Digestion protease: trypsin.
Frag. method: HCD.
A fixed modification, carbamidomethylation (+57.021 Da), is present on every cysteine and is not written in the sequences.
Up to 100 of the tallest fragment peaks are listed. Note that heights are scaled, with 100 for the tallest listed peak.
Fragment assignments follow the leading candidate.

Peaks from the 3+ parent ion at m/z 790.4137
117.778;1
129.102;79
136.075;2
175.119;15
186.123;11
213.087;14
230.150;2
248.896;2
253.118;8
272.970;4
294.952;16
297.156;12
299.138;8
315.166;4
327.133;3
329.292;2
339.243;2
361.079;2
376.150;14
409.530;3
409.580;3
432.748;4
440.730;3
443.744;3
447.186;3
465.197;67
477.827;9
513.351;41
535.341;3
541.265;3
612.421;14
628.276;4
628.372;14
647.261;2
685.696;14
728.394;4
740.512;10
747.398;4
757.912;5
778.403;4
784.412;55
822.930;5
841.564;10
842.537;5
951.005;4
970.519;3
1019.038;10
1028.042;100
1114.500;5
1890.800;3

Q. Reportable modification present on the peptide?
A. Yes, deamidation on N12.

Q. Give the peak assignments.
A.
| m/z | ion |
|---|---|
| 175.119 | y1 |
| 186.123 | internal GK |
| 230.150 | internal TK |
| 297.156 | b3-H2O |
| 315.166 | b3 |
| 477.827 | y8^2 |
| 513.351 | y4 |
| 535.341 | y9^2 |
| 541.265 | internal PGGTVE |
| 612.421 | y5 |
| 628.372 | y11^2 |
| 685.696 | y20^3 |
| 728.394 | y21^3 |
| 740.512 | y6 |
| 747.398 | y22^3 |
| 757.912 | y14^2 |
| 784.412 | precursor-H2O^3 |
| 841.564 | y7 |
| 951.005 | y18^2 |
| 1019.038 | y20-H2O^2 |
| 1028.042 | y20^2 |
| 1114.500 | b12 |

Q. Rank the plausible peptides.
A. {"EGKPGGTVESGN[+0.9840]GEDLTKVPLKR": "99%"}